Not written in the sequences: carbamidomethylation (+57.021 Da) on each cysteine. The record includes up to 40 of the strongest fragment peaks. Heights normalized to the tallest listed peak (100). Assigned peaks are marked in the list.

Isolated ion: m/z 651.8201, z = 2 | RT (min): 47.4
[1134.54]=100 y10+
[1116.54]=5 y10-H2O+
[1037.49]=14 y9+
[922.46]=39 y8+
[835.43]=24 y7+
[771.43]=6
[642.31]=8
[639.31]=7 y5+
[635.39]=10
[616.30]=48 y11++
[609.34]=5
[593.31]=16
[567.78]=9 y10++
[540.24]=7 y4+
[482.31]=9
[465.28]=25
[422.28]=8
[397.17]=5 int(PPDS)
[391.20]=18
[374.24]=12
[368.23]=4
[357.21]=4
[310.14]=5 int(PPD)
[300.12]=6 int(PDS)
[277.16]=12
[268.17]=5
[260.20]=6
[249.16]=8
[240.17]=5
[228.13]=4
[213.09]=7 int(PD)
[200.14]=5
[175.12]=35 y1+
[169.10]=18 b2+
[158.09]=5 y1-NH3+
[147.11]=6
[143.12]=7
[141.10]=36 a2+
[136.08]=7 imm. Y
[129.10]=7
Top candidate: APPDSPVVYSDR, 0.99
PTMs: none; Monoisotopic mass: 1301.6252 Da; Error: +0.4 ppm; Backbone bonds with an ion: 8 of 11; Source protein: LIM and cysteine-rich domains protein 1 (LMCD1, Q9NZU5); Organism: Homo sapiens; Order not fixed by the main ion series: P6-V7, Y9-D11

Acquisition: Species sampled: Homo sapiens. Fragmentation: HCD.